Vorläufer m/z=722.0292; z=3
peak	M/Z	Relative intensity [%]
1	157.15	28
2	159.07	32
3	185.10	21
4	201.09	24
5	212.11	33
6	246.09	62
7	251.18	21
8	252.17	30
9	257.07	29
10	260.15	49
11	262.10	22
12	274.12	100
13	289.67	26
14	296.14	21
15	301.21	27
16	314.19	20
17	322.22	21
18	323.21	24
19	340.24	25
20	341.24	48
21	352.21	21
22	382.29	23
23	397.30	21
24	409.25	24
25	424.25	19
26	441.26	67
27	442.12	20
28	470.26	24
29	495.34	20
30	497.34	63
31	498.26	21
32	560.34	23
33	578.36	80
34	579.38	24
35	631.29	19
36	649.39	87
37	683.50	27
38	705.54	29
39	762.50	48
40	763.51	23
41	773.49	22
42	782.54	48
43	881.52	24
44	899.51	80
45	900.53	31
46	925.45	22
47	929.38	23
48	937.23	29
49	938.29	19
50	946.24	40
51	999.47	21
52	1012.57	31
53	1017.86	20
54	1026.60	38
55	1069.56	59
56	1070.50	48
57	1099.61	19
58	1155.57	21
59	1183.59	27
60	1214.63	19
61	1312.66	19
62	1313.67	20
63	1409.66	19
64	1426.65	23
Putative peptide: LC(cam)LTLHNNEGSYLAHTQGK(+8) (very strong)
Mods: carbamidomethylation on C2 and a heavy SILAC label on K19; Formula: C86[13C]6H146N26[15N]2O30S; Monoisotopic mass: 2163.0622 Da; Mass error: +1.6 ppm; Protein match: Splicing factor 3A subunit 2 (SF3A2, Q15428); Location: 58-76; Taxon: Homo sapiens; Measured neutral mass: 2163.066 Da; Residues whose order the peaks leave open: L1-C2, L3-L5, N8-E9, G18-K19
Ion assignments: 212.11 y2, 340.24 y3, 441.26 y4, 578.36 y5, 289.67 y5++, 649.39 y6, 762.50 y7, 925.45 y8, 1012.57 y9, 1069.56 y10, 1312.66 y12, 1426.65 y13, 782.54 y14++, 946.24 y17++, 274.12 b2, 301.21 b5++, 322.22 y3-H2O, 323.21 y3-NH3, 424.25 y4-NH3, 560.34 y5-H2O, 1409.66 y13-NH3, 773.49 y14-H2O++, 937.23 y17-H2O++, 470.26 b4-H2O, 246.09 a2, 631.29 y17+++ or y6-H2O, 442.12 y4 13C, 579.38 y5 13C, 763.51 y7 13C, 1070.50 y10 13C

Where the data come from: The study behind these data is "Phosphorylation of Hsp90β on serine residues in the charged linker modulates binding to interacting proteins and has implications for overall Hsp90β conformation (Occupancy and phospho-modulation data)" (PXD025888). Sample: Homo sapiens. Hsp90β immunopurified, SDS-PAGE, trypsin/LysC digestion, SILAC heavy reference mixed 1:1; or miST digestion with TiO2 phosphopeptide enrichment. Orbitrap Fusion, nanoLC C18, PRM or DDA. Data acquired on Orbitrap Fusion. The fragment scans are low resolution (about ±0.5 m/z).